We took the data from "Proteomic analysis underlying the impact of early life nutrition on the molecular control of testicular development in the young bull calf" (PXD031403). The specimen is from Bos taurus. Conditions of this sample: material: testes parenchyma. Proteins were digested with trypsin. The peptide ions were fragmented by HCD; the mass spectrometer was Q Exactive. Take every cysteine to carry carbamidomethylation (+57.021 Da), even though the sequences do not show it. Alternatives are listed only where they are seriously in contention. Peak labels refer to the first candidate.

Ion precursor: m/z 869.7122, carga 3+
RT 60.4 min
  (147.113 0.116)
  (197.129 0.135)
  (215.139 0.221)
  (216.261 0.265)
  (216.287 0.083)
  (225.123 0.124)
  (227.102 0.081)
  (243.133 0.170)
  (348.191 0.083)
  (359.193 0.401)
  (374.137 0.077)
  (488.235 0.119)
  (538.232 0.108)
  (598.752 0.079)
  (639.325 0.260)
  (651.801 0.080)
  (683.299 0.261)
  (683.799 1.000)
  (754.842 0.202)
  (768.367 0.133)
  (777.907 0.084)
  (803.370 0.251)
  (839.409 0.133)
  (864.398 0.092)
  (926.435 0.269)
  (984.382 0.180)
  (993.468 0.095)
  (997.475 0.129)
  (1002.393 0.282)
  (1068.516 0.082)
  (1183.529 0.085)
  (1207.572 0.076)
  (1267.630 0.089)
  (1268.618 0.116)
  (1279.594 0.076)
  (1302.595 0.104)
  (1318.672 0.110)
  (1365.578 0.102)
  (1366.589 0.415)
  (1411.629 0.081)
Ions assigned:
y(5)	639.33
y(6)	768.37
y(7)	839.41
y(8)	926.44
y(9)	997.48
y(10)	1068.52
y(11)	1183.53
y(13)	1411.63
y(14)^2+	754.84
y(15)^2+	803.37
b(10)	1002.39
b(12)^2+	598.75
b(10)-H2O	984.38
internal-PPPMD	538.23
Matches:
* DSTAACHTASPPPMDAASAEPYGFR - 0.90
Mods: only the fixed ones
Monoisotopic mass: 2606.1166 Da
Explained intensity: 33%
Bond coverage: 10 of 24
From protein: Microtubule associated protein 1B (MAP1B, A0A3Q1MTY6)
Location: 1804-1828
Residues whose order the peaks leave open: D1-S10, P13-M14, P21-R25